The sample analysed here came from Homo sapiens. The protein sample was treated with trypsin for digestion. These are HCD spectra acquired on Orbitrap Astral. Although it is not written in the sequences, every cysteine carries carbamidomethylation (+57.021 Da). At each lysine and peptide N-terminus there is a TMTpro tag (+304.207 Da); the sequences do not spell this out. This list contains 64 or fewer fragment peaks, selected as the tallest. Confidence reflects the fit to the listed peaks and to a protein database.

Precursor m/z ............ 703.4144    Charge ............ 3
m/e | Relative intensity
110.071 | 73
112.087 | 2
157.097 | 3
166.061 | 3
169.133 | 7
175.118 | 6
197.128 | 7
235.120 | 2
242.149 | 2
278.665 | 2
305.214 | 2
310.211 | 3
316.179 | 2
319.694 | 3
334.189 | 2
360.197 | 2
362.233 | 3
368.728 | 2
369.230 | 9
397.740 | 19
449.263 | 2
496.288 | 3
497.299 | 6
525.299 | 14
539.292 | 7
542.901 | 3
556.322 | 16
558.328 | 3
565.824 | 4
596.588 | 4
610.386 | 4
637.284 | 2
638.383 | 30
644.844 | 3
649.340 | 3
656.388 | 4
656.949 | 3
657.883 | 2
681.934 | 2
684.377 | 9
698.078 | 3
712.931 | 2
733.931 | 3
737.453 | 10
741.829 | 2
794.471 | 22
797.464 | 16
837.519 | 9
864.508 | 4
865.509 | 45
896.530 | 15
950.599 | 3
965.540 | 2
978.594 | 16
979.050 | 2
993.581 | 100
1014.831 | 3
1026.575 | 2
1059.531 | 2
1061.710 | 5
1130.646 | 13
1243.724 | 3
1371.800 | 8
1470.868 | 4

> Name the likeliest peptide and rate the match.
GYIVGAIHPVIQPVGQR
Confidence in the match: very high

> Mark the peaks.
110.071 (H immonium); 112.087 (R-NH3 immonium); 157.097 (internal VG); 169.133 (internal PV-CO); 175.118 (y1); 197.128 (internal PV); 235.120 (internal HP); 242.149 (internal IQ); 278.665 (y5²⁺); 305.214 (tag ion); 310.211 (internal PVI); 334.189 (internal HPV); 360.197 (y3); 362.233 (b1); 497.299 (y9²⁺); 525.299 (b2); 539.292 (y5-NH3); 556.322 (y5); 558.328 (b8²⁺); 565.824 (y10²⁺); 610.386 (a3); 638.383 (b3); 656.388 (b10²⁺); 657.883 (y12²⁺); 684.377 (y6); 712.931 (b11²⁺); 737.453 (b4); 794.471 (b5); 797.464 (y7); 837.519 (a6); 865.509 (b6); 896.530 (y8); 950.599 (a7); 978.594 (b7); 993.581 (y9); 1130.646 (y10); 1243.724 (y11); 1371.800 (y13); 1470.868 (y14)